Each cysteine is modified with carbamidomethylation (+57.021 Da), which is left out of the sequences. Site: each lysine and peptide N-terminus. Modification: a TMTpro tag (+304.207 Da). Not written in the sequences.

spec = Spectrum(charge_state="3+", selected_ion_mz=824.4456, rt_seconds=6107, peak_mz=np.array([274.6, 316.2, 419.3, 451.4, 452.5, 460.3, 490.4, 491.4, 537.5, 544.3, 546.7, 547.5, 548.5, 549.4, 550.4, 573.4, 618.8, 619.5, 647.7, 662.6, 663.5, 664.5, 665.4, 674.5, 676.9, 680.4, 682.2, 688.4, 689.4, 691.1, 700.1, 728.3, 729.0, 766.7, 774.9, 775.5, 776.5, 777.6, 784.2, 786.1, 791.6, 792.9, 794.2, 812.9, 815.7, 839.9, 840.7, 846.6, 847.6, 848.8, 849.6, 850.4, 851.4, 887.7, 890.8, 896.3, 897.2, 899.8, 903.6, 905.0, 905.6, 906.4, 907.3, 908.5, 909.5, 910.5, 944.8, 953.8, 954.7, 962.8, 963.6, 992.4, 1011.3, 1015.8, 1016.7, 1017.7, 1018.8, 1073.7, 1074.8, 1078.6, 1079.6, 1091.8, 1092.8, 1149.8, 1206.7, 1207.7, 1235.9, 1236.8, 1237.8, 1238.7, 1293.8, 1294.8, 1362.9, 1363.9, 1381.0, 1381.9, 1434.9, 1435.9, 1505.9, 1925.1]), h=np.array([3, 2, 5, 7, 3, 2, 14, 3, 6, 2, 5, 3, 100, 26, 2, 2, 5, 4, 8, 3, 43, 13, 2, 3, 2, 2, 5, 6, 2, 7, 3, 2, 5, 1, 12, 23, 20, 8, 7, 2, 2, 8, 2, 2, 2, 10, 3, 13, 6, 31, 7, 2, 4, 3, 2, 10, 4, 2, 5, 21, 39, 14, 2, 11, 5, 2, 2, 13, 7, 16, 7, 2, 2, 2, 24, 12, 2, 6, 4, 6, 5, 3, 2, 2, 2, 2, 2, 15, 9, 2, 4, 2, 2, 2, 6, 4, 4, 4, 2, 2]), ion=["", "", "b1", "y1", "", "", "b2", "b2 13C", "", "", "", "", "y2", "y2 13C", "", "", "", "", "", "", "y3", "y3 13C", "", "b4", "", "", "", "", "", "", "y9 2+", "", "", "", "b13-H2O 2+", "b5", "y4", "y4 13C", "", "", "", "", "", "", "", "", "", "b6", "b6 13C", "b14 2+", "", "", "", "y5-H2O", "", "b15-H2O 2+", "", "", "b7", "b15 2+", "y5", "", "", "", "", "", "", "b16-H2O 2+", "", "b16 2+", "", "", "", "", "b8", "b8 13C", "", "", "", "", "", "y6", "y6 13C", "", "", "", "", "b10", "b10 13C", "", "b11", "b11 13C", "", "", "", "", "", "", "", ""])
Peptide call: NAPSTAGLGYGSWEIDPK, probability 99%
Modified residues: only the fixed ones | Calculated mass: 2470.2989 Da | Matched intensity: 67% | Protein: Tyrosine-protein kinase BTK (BTK, Q06187) | Position in protein: 383-400 | Precursor neutral mass: 2470.315 Da

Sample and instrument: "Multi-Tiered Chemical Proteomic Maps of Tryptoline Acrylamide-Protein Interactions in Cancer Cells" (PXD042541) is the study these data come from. Organism(s): Homo sapiens. The sample: strain: Ramos; material: cells. Digest: trypsin. Fragmented using CID. Fragments were measured at unit resolution, so match them within 0.5 m/z.